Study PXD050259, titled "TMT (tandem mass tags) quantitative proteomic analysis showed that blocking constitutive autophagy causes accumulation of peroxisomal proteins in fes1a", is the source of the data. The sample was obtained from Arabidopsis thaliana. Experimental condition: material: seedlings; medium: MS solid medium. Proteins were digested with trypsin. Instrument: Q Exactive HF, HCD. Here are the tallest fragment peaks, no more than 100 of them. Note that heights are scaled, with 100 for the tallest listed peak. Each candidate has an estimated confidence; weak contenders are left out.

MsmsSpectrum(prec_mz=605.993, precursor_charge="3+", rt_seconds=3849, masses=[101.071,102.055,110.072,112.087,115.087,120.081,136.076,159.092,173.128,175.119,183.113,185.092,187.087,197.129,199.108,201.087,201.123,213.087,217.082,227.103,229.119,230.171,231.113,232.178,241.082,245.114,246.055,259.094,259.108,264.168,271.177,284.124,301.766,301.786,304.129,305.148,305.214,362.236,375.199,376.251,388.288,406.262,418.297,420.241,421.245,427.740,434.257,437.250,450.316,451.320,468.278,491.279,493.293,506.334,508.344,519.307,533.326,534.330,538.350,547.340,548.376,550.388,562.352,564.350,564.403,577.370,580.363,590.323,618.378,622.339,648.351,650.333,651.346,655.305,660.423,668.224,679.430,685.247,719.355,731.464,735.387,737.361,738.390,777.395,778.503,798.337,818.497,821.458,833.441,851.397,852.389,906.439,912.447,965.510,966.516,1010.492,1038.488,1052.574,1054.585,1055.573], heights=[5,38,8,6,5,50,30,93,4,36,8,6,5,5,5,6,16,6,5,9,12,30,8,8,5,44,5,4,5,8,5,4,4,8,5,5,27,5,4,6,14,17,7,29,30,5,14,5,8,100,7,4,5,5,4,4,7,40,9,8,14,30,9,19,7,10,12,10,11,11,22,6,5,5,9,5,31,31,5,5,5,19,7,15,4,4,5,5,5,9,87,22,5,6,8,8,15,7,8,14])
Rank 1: [+304.2071]-TSEDDWVEVK[+304.2071]
Posterior probability: 0.99
Close rivals: none in contention
Elemental formula: C68[13C]14H128N14[15N]4O27 | Share of listed intensity explained: 34% | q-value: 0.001 | Precursor neutral mass: 1814.957 Da | Order taken from the database: none
Labelled peaks: 451.320 y1; 550.388 y2; 679.430 y3; 778.503 y4; 406.262 b1; 493.293 b2; 622.339 b3; 737.361 b4; 852.389 b5; 719.355 b4-H2O; 102.055 immonium E; 159.092 immonium W; 305.214 intact tag